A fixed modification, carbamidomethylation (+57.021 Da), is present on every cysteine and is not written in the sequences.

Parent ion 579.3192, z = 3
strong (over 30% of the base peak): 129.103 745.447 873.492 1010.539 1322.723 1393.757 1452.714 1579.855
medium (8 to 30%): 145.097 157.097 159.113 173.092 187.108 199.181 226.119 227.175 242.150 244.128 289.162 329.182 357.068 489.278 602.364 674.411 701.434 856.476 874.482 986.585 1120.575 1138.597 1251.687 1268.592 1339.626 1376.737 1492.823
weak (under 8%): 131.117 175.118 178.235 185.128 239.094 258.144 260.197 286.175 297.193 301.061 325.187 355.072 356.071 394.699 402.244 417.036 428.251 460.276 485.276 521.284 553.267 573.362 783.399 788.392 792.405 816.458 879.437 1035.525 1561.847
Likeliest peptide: GVSVAALQHGDVISIGGR
Certainty: 0.99
Mods: none; Formula: C74H126N24O24; Monoisotopic mass: 1734.9377 Da; Matched intensity: 59%; Backbone bonds with an ion: 14 of 17; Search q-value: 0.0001; Organism: Trichoplusia ni; Measured neutral mass: 1734.936 Da; Order not fixed by the main ion series: G1-V2, H9-G10
Peak identities: {"175.118": "y1", "289.162": "y3", "402.244": "y4", "489.278": "y5", "602.364": "y6", "701.434": "y7", "816.458": "y8", "1010.539": "y10", "1138.597": "y11", "1251.687": "y12", "1322.723": "y13", "1393.757": "y14", "1492.823": "y15", "1579.855": "y16", "157.097": "b2", "244.128": "b3", "485.276": "b6", "1035.525": "b11", "1561.847": "b17", "1120.575": "y11-H2O", "1376.737": "y14-NH3", "226.119": "b3-H2O", "325.187": "b4-H2O", "129.103": "a2", "159.113": "internal VS-CO", "185.128": "internal AL", "187.108": "internal VS", "242.150": "internal LQ", "258.144": "internal SVA", "286.175": "internal VSV", "329.182": "internal SVAA"}

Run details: The study's record names Spodoptera frugiperda and Trichoplusia ni. Experimental condition: strain: High Five; material: cells; extract: tryptic peptides, high pH reversed-phase prefractionated; method: MaxQuant Andromeda peak list, HCD FTMS. Proteins were subjected to digestion with trypsin. Charge deconvolution was applied to those fragments whose charge was readable.